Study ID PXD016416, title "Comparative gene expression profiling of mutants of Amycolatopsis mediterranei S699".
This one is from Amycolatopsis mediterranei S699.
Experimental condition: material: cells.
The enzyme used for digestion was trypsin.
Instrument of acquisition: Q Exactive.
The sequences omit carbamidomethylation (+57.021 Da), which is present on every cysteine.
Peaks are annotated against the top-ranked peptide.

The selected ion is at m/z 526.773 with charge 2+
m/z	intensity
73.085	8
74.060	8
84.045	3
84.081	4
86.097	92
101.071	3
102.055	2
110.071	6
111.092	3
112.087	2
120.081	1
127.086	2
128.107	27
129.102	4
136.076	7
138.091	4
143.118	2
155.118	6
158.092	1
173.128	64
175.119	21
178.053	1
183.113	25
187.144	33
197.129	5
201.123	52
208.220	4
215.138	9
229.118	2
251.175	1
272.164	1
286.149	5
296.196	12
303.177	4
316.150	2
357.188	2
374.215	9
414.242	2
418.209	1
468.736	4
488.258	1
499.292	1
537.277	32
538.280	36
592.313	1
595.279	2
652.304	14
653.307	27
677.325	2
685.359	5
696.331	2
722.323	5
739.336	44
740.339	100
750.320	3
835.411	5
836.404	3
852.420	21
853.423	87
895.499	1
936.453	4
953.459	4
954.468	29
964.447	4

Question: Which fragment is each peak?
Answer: Imm-L/I at 86.097 | a2+ at 173.128 | b2+ at 201.123 | y6+ at 739.336 | int TL-CO at 187.144 | y4+ at 537.277 | b2-H2O+ at 183.113 | y1+ at 175.119 | y7+ at 852.420 | y5+ at 652.304 | b3-H2O+ at 296.196 | y3+ at 374.215 | int TL at 215.138 | Imm-T at 74.060 | Imm-Y at 136.076 | y2-NH3+ at 286.149 | int TL-H2O at 197.129 | y8+ at 953.459 | y2+ at 303.177 | Imm-Q at 101.071 | Imm-Q-NH3 at 84.045 | Imm-R-NH3 at 112.087 | y3-NH3+ at 357.188 | int LSD at 316.150 | y1-NH3+ at 158.092

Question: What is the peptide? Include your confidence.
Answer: {"VTLSDYAQR": 0.99}

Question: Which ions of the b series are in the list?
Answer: b2.

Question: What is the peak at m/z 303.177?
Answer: The ion at m/z 303.177 is y2+, corresponding to the last 2 residues (QR), charge 1+.